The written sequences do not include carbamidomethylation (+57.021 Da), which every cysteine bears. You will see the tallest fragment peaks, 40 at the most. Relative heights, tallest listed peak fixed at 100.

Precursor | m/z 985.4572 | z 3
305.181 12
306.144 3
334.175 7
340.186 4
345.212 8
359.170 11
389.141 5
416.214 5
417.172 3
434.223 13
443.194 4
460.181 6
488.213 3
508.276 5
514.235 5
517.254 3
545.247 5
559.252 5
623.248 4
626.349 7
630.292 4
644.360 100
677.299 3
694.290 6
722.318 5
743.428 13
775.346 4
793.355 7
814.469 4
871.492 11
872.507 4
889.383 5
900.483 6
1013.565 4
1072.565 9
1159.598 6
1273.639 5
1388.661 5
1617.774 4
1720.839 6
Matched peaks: 305.18 y3 +GTK | 434.22 y4 +E | 644.36 y6 +PI | 743.43 y7 +V | 814.47 y8 +A | 871.49 y9 +G | 1072.57 y11 +SN | 1159.60 y12 +S | 1273.64 y13 +N | 1388.66 y14 +D | 1617.77 y16 +TQ | 488.21 b5 | 559.25 b6 +A | 722.32 b7 +Y | 793.36 b8 +A | 416.21 y4-18 | 626.35 y6-18 | 775.35 b8-18 | 306.14 int(AAY) | 340.19 int(PIE) | 359.17 int(PFN) | 545.25 int(PFNW)
Match: VGMEAAYAPFNWTQDNSSNGAVPIEGTK (confidence 99%)
PTMs: none
Molecular formula: C129H192N34O44S
Precursor mass error: -1.8 ppm
Share of listed intensity explained: 74%
From protein: ABC transporter substrate-binding protein/permease (IGS65_006610, A0AAX1K1S9)
Residues: 30-57
Observed mass: 2953.350 Da
Looks chimeric with: LGYVSLEFAQQSNDDYLLTYKYPTK [z=3] - 334.18 b3 | 345.21 y3 | 508.28 y4 | 900.48 y7 | 1013.57 y8 | 1720.84 y14

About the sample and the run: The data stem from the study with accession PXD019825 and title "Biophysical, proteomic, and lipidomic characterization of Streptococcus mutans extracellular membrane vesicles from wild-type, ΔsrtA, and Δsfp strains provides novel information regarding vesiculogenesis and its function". Organism(s): Streptococcus mutans serotype C. Experimental condition: material: cytoplasmic membrane; medium: Terleckyj defined medium; genotype: wild type. Digestion of the proteins employed trypsin. The instrument in this experiment was Q Exactive HF.